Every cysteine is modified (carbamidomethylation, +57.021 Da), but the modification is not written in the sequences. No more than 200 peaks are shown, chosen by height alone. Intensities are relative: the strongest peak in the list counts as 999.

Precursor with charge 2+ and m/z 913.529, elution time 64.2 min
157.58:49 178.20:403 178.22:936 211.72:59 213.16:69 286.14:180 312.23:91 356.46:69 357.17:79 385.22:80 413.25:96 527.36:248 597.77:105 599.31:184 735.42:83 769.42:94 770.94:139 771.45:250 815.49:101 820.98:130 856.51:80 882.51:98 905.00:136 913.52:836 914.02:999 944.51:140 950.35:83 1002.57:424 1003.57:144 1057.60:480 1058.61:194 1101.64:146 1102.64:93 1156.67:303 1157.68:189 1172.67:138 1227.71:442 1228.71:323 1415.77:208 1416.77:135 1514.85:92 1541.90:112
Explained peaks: 213.16 (b2) | 312.23 (b3) | 385.22 (y3-NH3) | 905.00 (prec-NH3 2+) | 1002.57 (y8) | 1003.57 (y8 isotope) | 1101.64 (y9) | 1102.64 (y9 isotope) | 1172.67 (y10) | 1415.77 (y13) | 1416.77 (y13 isotope) | 1514.85 (y14)
Peptide call: VLVVGDAAVGK[GG]TSLVQR [fairly confident, 90%]
PTMs: a diglycine remnant of ubiquitin on K11
Matched intensity: 19%
Bond coverage: 6 of 16
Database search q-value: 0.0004
Protein: Ras-related protein Rab-7L1 (RAB29, O14966)
Species: Homo sapiens
Order not fixed by the main ion series: V1-L2, G5-A7, G10-R17

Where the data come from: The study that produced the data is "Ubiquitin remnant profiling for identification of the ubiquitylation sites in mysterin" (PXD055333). Biological source: Homo sapiens. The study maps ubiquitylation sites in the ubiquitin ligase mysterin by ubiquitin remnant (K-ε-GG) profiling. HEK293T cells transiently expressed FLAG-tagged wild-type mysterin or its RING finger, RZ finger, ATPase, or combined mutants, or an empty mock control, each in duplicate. Sample details: strain: HEK293T; material: cells; genotype: mysterin RING finger mutant (H4014N) overexpression; extract: K-ε-GG ubiquitin remnant peptide enrichment. The digest was prepared with trypsin. Acquired on Orbitrap Fusion Lumos with HCD.